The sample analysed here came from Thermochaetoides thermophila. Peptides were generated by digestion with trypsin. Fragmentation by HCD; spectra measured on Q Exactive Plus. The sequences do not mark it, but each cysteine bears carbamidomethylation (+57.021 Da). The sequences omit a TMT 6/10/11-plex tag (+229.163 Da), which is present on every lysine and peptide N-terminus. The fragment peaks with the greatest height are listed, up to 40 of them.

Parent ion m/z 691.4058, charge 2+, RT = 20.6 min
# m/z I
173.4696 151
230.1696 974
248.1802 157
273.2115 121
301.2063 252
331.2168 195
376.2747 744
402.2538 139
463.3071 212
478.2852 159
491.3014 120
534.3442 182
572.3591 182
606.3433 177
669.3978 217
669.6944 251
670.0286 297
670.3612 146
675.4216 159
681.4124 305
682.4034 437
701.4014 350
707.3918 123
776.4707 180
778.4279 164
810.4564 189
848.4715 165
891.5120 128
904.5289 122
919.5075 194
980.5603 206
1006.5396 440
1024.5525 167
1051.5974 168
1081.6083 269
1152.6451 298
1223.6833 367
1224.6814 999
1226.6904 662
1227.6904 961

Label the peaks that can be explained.
376.2747: y1 +K
463.3071: y2 +S
534.3442: y3 +A
681.4124: y4 +F
810.4564: y5 +E
980.5603: y7 +GL
1081.6083: y8 +T
301.2063: b1 +A
402.2538: b2 +T
572.3591: b4 +GL
701.4014: b5 +E
848.4715: b6 +F
919.5075: b7 +A
1006.5396: b8 +S
273.2115: a1
891.5120: a7
682.4034: p-H2O++
230.1696: whole tag

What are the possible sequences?
1. ATGLEFASK (0.99)

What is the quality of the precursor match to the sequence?
Using the theoretical m/z of 691.4082, one obtains an error of -3.5 ppm.

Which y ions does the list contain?
y1, y2, y3, y4, y5, y7 and y8.

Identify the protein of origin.
Endonuclease (CTHT_0069470, G0SHB9, Chaetomium thermophilum), residues 309 to 317.

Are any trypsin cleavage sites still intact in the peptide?
It has none.